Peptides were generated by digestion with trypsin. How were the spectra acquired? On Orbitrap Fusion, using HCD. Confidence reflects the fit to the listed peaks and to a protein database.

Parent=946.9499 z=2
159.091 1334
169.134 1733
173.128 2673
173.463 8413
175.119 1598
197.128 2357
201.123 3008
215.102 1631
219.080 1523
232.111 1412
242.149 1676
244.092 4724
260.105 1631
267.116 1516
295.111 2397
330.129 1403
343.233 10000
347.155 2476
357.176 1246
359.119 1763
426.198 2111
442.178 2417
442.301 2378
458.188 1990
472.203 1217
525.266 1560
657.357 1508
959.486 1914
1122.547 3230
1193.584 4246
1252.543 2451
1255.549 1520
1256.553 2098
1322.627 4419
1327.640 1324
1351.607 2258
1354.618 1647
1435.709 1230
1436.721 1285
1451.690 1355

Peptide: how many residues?
A total of 16 residues.

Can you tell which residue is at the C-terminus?
K (lysine).

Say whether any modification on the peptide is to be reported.
No.

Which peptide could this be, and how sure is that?
VDDQLEAYEMQEVPVK
P(correct): 0.99

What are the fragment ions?
215.10 (b2), 330.13 (b3), 343.23 (y3), 357.18 (int DQL), 359.12 (int DDQ), 442.30 (y4), 458.19 (b4), 472.20 (int DDQL), 959.49 (y8), 1122.55 (y9), 1193.58 (y10), 1322.63 (y11), 1435.71 (y12), 1436.72 (y12 M+1)